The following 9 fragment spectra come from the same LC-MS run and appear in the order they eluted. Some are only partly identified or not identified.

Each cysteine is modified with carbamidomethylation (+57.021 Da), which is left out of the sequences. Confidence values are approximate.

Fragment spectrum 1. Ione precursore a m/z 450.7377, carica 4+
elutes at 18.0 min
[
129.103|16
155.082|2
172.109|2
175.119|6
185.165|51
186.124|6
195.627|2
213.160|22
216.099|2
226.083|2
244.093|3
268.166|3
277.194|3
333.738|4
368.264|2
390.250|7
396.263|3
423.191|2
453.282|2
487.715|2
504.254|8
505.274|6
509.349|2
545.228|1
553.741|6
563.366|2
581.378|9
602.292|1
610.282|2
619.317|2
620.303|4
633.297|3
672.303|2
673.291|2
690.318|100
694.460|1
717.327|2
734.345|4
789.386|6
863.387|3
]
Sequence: GKKPGIINEEN[+0.9840]NDSKR [0.60]; or GKKPGIINEENN[+0.9840]DSKR [0.40]
The doubt is over which residue is modified.
Fragment assignments for the first candidate:
- 175.119: y1+
- 390.250: y3+
- 195.627: y3++
- 505.274: y4+
- 619.317: y5+
- 734.345: y6+
- 863.387: y7+
- 553.741: y9++
- 610.282: y10++
- 186.124: b2+
- 581.378: b6+
- 694.460: b7+
- 602.292: y5-NH3+
- 423.191: y7-H2O++
- 487.715: y8-H2O++
- 545.228: y9-NH3++
- 563.366: b6-H2O+
- 268.166: internal-PGI
- 396.263: internal-KPGI

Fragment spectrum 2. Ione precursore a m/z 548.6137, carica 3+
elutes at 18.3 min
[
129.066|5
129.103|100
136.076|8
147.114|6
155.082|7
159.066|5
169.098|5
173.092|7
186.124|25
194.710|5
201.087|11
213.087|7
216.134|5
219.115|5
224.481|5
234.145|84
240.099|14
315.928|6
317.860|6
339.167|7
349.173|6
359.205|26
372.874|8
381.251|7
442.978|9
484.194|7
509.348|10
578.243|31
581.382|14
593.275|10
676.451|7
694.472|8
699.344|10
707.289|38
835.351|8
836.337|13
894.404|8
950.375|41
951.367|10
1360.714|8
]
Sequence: GKKPGIINEENN[+0.9840]DSK [0.65]; or GKKPGIINEEN[+0.9840]NDSK [0.35]
The doubt is over which residue is modified.
Fragment assignments for the first candidate:
- 147.114: y1+
- 234.145: y2+
- 349.173: y3+
- 578.243: y5+
- 707.289: y6+
- 836.337: y7+
- 950.375: y8+
- 186.124: b2+
- 581.382: b6+
- 694.472: b7+
- 129.103: y1-H2O+
- 216.134: y2-H2O+
- 169.098: b2-NH3+
- 676.451: b7-H2O+
- 155.082: internal-PG
- 381.251: internal-PGII

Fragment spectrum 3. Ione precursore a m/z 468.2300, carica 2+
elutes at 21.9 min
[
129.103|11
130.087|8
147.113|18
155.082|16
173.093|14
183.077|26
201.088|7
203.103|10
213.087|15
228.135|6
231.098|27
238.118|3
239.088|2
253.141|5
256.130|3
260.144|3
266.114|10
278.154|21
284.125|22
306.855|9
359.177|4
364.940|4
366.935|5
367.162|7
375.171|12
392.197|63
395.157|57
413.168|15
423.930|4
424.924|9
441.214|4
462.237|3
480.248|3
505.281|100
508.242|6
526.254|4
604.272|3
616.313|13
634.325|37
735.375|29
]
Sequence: EATEINMK [0.99]
Order not shown by the fragments: E1-A2
Fragment assignments:
- 147.113: y1+
- 278.154: y2+
- 392.197: y3+
- 505.281: y4+
- 253.141: y4++
- 634.325: y5+
- 735.375: y6+
- 201.088: b2+
- 129.103: y1-H2O+
- 130.087: y1-NH3+
- 260.144: y2-H2O+
- 375.171: y3-NH3+
- 616.313: y5-H2O+
- 183.077: b2-H2O+
- 284.125: b3-H2O+
- 413.168: b4-H2O+
- 526.254: b5-H2O+
- 173.093: a2+
- 203.103: internal-TE-CO
- 213.087: internal-TE-H2O
- 228.135: internal-IN
- 231.098: internal-TE
- 359.177: internal-INM

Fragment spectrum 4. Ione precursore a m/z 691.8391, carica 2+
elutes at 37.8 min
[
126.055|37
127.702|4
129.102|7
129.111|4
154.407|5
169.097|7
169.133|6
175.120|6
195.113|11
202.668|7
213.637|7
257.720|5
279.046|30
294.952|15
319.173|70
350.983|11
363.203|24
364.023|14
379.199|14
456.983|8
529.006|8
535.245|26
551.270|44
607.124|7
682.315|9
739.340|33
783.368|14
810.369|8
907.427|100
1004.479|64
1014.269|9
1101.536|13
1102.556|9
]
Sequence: [-17.0265]-QAVPPPAGFTDSGR [0.99]
Order not shown by the fragments: Q1-V3, T10-D11, S12-G13
Fragment assignments:
- 175.120: y1+
- 319.173: y3+
- 535.245: y5+
- 682.315: y6+
- 739.340: y7+
- 810.369: y8+
- 907.427: y9+
- 1004.479: y10+
- 1101.536: y11+
- 551.270: y11++
- 379.199: b4+
- 169.097: internal-PA
- 195.113: internal-PP
- 363.203: internal-PPPA

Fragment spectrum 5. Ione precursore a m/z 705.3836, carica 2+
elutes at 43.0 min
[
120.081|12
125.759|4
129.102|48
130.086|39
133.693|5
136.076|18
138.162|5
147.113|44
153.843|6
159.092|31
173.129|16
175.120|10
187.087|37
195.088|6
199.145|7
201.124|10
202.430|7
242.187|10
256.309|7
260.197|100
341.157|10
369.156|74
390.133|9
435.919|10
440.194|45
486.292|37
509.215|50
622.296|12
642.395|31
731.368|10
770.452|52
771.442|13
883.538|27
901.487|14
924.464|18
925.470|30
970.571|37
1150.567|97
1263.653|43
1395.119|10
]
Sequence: [-17.0265]-QAWASLQRPEIK [0.99]
Order not shown by the fragments: Q1-W3, P9-E10
Fragment assignments:
- 147.113: y1+
- 260.197: y2+
- 486.292: y4+
- 642.395: y5+
- 770.452: y6+
- 883.538: y7+
- 970.571: y8+
- 369.156: b3+
- 440.194: b4+
- 924.464: b8+
- 1150.567: b10+
- 1263.653: b11+
- 129.102: y1-H2O+
- 130.086: y1-NH3+
- 242.187: y2-H2O+
- 509.215: b5-H2O+
- 622.296: b6-H2O+
- 341.157: a3+
- 173.129: internal-SL-CO
- 201.124: internal-SL
- 159.092: imm(W)

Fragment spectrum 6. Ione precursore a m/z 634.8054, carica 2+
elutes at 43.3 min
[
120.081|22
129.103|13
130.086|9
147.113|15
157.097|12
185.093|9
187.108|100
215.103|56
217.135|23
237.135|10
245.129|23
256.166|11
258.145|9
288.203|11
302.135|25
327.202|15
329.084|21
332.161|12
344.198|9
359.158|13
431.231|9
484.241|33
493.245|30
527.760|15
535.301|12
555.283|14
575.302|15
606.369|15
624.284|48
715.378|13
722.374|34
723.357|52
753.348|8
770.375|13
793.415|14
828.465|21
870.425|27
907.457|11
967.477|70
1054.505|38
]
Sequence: DVSPFVMSMQK [0.99]
Order not shown by the fragments: D1-V2, S8-Q10
Fragment assignments:
- 147.113: y1+
- 493.245: y4+
- 624.284: y5+
- 723.357: y6+
- 870.425: y7+
- 967.477: y8+
- 484.241: y8++
- 1054.505: y9+
- 527.760: y9++
- 215.103: b2+
- 302.135: b3+
- 129.103: y1-H2O+
- 130.086: y1-NH3+
- 258.145: y2-NH3+
- 187.108: a2+
- 157.097: internal-SP-CO
- 185.093: internal-SP
- 217.135: internal-PF-CO
- 245.129: internal-PF
- 332.161: internal-SPF
- 344.198: internal-PFV
- 431.231: internal-VSPF
- 120.081: imm(F)

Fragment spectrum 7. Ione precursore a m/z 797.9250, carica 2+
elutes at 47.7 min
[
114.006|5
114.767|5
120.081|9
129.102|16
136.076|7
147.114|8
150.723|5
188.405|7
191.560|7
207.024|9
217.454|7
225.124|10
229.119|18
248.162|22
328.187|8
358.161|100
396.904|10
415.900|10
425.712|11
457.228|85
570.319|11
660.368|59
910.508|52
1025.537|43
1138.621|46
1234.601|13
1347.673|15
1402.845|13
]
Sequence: [+42.0106]-SLDVLDLHGNQITK [0.99]
Order not shown by the fragments: S1-D3, L7-H8, G9-Q11
Fragment assignments:
- 147.114: y1+
- 248.162: y2+
- 660.368: y6+
- 910.508: y8+
- 1025.537: y9+
- 1138.621: y10+
- 358.161: b3+
- 457.228: b4+
- 570.319: b5+
- 1234.601: b11+
- 1347.673: b12+
- 129.102: y1-H2O+
- 225.124: b2-H2O+
- 229.119: internal-LD
- 328.187: internal-LDV

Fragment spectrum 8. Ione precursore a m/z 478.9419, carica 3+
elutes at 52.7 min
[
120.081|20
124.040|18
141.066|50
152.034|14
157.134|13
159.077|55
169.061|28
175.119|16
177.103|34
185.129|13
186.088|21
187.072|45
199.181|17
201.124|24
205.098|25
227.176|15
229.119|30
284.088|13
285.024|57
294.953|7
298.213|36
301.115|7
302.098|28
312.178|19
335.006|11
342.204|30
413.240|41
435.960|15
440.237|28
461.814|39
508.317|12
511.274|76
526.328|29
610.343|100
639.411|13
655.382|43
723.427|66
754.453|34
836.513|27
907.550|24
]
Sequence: GQ[+0.9840]DLLALIVAQHR [0.90]; or GQDLLALIVAQHR at M+1 [0.05]
A deamidated peptide is hard to tell from a heavier isotope of the unmodified one.
Order not shown by the fragments: G1-Q2
Fragment assignments for the first candidate:
- 175.119: y1+
- 312.178: y2+
- 440.237: y3+
- 511.274: y4+
- 610.343: y5+
- 723.427: y6+
- 836.513: y7+
- 907.550: y8+
- 187.072: b2+
- 302.098: b3+
- 169.061: b2-H2O+
- 284.088: b3-H2O+
- 159.077: a2+
- 157.134: internal-LA-CO
- 185.129: internal-LA
- 199.181: internal-LL-CO
- 201.124: internal-DL-CO
- 227.176: internal-LL
- 229.119: internal-DL
- 298.213: internal-LLA
- 342.204: internal-DLL
- 413.240: internal-DLLA

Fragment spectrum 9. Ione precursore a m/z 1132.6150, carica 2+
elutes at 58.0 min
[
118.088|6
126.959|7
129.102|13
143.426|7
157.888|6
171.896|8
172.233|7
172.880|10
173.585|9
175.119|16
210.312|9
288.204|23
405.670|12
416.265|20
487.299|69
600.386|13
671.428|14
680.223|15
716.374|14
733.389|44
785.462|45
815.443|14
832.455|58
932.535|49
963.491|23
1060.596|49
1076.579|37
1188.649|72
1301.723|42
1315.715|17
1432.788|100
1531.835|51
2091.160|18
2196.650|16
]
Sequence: FKETNLVMLQQFNALAQLR [0.95]
Order not shown by the fragments: F1-L6
Fragment assignments:
- 175.119: y1+
- 288.204: y2+
- 416.265: y3+
- 487.299: y4+
- 600.386: y5+
- 671.428: y6+
- 785.462: y7+
- 932.535: y8+
- 1060.596: y9+
- 1188.649: y10+
- 1301.723: y11+
- 1432.788: y12+
- 1531.835: y13+
- 733.389: b6+
- 832.455: b7+
- 963.491: b8+
- 1076.579: b9+
- 716.374: b6-NH3+
- 815.443: b7-NH3+

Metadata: Sample origin: Homo sapiens. Peptides were generated by digestion with trypsin. Fragmentation: HCD.